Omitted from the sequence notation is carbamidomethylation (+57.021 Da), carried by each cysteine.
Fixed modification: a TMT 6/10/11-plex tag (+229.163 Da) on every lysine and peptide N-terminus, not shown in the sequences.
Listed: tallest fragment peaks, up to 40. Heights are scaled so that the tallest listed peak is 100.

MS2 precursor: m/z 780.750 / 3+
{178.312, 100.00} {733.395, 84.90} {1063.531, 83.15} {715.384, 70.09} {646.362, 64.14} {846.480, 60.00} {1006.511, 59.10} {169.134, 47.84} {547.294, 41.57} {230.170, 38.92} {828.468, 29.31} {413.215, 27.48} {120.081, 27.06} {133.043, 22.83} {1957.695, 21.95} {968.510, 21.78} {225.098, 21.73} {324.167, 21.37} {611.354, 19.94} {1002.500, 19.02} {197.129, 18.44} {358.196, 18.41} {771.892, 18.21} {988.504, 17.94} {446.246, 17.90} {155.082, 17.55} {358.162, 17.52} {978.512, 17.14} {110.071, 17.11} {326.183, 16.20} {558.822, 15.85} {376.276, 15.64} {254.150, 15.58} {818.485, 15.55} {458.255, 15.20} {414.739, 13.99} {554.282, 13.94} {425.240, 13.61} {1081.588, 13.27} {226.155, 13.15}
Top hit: TDTVSLCGPVIDEIVVSHVA
Estimated probability: 0.99
Mods: only the fixed ones; Calculated mass: 2339.2246 Da; Bond coverage: 12 of 19; Observed mass: 2339.228 Da; Residues whose order the peaks leave open: T1-D2, P9-V10, D12-I14, H18-A20
Fragment assignments:
{178.312, 100.00}[none] {733.395, 84.90}[b5+] {1063.531, 83.15}[b8+] {715.384, 70.09}[b5-H2O+] {646.362, 64.14}[b4+] {846.480, 60.00}[b6+] {1006.511, 59.10}[b7+] {169.134, 47.84}[PV-CO internal] {547.294, 41.57}[b3+] {230.170, 38.92}[intact tag] {828.468, 29.31}[b6-H2O+] {413.215, 27.48}[y4+] {120.081, 27.06}[none] {133.043, 22.83}[immonium C(cam)] {1957.695, 21.95}[none] {968.510, 21.78}[y9+] {225.098, 21.73}[SH internal] {324.167, 21.37}[VSH internal] {611.354, 19.94}[y6+] {1002.500, 19.02}[none] {197.129, 18.44}[PV internal] {358.196, 18.41}[none] {771.892, 18.21}[none] {988.504, 17.94}[b7-H2O+] {446.246, 17.90}[b2+] {155.082, 17.55}[GP internal] {358.162, 17.52}[IDE internal] {978.512, 17.14}[a7+] {110.071, 17.11}[immonium H] {326.183, 16.20}[y3+] {558.822, 15.85}[none] {376.276, 15.64}[none] {254.150, 15.58}[GPV internal] {818.485, 15.55}[a6+] {458.255, 15.20}[none] {414.739, 13.99}[none] {554.282, 13.94}[PVIDE internal] {425.240, 13.61}[PVID internal] {1081.588, 13.27}[y10+] {226.155, 13.15}[none]

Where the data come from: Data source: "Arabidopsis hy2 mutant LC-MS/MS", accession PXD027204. Sample from Arabidopsis thaliana. Conditions of this sample: strain: Col-4; material: seedlings; genotype: wild type; medium: half-strength Murashige and Skoog, 1% sucrose, agar; fraction: 5. The peptides come from proteins digested with trypsin. Spectra were recorded on Orbitrap Fusion Lumos using HCD fragmentation.